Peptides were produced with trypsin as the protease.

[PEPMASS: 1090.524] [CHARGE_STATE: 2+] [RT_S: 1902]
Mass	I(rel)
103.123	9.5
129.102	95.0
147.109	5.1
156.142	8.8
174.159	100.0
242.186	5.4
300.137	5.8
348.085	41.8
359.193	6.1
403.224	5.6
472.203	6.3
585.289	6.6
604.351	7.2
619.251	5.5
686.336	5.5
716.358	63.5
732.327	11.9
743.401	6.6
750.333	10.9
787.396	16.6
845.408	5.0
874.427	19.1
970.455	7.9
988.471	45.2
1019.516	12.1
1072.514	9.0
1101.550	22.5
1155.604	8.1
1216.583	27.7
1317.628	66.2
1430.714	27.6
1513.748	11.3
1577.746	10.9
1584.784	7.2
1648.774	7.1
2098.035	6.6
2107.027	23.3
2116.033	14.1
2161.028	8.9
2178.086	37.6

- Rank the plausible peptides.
  1. ISETTAM(+15.99)ITDINSAPSEIDR | confident

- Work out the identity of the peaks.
  b6-H2O: 585.289
b7-CH4SO: 686.336
y6: 716.358
b7-H2O: 732.327
b7: 750.333
y7: 787.396
b8-H2O: 845.408
y8: 874.427
y9-H2O: 970.455
y9: 988.471
y10: 1101.550
y11: 1216.583
y12: 1317.628
y13: 1430.714
y14-CH4SO: 1513.748
y14: 1577.746
y15-CH4SO: 1584.784
b16: 1648.774

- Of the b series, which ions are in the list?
  b7 and b16.

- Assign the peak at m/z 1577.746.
  mz=1577.746; ion=y14; description=the last 14 residues (MITDINSAPSEIDR), charge 1+

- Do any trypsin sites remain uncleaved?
  Missed sites: 0.